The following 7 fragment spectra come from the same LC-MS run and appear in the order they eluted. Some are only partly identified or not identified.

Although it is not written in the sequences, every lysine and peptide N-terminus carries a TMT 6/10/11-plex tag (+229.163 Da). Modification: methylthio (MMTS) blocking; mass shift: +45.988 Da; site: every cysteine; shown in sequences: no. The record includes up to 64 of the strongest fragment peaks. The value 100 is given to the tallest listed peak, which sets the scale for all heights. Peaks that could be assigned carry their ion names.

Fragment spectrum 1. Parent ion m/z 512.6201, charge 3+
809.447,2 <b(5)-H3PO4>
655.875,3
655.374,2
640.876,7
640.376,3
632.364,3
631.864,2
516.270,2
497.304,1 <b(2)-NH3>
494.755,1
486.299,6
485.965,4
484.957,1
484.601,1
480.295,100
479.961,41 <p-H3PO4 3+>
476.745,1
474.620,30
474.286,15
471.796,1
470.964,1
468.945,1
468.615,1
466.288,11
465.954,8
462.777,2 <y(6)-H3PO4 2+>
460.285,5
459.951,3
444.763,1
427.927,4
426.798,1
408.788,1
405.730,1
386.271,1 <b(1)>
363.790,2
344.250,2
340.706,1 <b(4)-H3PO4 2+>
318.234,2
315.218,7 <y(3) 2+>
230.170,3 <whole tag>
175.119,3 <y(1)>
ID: RQPS(ph)EPKR
Chance of being right: 85%
Stretches of unproven order: Q2-E5, P6-K7

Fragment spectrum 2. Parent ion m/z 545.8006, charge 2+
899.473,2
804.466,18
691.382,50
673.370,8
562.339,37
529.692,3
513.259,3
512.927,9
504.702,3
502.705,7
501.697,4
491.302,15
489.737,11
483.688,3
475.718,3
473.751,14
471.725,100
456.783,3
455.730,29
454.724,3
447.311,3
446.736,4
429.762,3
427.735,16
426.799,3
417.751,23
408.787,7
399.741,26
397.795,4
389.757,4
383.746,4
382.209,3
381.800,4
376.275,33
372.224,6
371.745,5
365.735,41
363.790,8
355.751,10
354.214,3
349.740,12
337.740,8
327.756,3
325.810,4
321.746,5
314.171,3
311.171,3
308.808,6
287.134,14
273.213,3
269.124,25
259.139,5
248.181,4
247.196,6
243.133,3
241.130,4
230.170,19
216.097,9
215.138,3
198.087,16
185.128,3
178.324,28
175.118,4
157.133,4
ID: no confident match

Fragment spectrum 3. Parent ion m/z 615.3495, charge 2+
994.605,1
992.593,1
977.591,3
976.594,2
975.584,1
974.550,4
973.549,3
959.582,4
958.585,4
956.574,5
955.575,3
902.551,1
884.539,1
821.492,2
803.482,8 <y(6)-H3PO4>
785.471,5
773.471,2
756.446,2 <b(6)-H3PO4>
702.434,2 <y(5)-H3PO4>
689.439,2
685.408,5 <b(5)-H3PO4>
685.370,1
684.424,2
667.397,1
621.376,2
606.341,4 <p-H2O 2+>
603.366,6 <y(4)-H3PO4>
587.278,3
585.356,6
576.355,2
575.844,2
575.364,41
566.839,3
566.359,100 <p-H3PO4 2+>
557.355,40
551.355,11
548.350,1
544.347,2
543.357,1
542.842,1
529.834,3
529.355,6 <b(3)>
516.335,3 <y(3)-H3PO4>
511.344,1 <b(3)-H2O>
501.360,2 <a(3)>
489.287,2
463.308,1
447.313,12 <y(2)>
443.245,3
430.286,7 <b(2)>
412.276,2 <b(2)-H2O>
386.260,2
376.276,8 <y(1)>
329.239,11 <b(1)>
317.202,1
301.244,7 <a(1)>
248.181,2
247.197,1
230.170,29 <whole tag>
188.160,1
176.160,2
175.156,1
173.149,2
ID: VTVSS(ph)AK
Chance of being right: 65%
Other possibilities: VTVS(ph)SAK (20%)
Same sequence; the site is what is uncertain.

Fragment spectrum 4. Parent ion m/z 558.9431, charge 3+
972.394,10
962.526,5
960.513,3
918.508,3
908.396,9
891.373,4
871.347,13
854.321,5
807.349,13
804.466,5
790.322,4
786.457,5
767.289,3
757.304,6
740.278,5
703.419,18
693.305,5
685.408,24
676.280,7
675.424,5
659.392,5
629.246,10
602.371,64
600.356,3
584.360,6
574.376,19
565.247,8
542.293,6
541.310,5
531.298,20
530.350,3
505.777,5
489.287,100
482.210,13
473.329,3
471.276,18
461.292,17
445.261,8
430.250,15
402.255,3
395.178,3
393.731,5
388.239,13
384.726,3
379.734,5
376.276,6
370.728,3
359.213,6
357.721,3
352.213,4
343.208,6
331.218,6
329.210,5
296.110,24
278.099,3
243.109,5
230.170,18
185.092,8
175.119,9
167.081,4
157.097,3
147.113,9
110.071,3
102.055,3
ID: unidentified

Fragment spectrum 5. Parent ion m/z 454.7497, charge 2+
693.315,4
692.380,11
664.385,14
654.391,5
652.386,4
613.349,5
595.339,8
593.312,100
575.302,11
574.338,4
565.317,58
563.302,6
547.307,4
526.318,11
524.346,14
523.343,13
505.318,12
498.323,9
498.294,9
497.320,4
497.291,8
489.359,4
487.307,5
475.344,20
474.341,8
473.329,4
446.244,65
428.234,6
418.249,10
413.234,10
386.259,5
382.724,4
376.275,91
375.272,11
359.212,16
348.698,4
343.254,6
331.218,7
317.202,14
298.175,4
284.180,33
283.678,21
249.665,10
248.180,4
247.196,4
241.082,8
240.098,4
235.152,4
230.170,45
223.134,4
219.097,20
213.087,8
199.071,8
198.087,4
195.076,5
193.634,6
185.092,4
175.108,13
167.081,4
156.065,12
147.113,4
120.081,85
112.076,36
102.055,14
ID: no peptide assigned

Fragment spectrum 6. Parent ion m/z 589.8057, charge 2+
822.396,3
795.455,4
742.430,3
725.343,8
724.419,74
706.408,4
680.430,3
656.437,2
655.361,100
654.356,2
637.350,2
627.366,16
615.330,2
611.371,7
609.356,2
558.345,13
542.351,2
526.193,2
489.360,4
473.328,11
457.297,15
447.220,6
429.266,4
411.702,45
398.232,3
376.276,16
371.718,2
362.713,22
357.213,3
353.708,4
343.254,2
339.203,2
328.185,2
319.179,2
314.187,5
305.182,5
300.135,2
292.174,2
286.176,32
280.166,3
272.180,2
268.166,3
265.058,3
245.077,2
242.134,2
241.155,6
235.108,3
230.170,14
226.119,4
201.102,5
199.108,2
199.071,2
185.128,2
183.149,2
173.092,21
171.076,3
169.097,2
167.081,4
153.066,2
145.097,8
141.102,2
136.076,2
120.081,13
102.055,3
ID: not identified

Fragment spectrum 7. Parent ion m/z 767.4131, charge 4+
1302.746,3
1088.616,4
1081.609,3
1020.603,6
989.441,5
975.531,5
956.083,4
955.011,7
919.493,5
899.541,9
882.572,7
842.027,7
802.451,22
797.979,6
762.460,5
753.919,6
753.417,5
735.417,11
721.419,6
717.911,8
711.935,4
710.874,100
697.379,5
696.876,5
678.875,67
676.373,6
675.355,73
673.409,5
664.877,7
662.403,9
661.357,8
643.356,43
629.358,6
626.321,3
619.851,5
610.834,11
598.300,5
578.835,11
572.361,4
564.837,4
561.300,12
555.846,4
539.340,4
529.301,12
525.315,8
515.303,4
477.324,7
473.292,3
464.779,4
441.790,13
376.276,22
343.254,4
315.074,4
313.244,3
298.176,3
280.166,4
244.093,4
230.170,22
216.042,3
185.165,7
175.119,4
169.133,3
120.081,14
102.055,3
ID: unassigned

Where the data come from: The sample was taken from Mus musculus. The sample: strain: C57BL/6J; material: quadriceps muscle; extract: TiO2 phosphopeptide enrichment (acetyl-lysine flow-through); sex: male; mixed groups: young, aged, aged + Corylin, pooled reference. The enzyme used for digestion was trypsin. The peptides were measured on Orbitrap Fusion Lumos.